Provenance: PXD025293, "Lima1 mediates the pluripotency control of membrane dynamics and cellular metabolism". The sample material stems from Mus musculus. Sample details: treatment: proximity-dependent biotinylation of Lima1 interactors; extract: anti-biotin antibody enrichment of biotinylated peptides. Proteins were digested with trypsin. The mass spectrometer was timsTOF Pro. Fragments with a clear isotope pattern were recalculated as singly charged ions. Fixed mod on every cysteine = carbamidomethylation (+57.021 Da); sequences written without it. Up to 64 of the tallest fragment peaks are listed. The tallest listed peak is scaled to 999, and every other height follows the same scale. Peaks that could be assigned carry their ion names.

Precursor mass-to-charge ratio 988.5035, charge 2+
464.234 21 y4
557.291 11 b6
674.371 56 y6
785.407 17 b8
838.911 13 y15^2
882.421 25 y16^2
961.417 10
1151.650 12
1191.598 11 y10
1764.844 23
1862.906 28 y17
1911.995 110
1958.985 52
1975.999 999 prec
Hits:
- IVSEGAIDM[+15.9949]QNKPITSEK - probable
Theoretical neutral mass: 1974.9932 Da
Precursor mass error: -0.4 ppm
Explained intensity: 85%
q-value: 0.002
From protein: ATP-dependent 6-phosphofructokinase, platelet type (Pfkp, Q9WUA3)
Organism: Mus musculus
Termini: one end was not made by the enzyme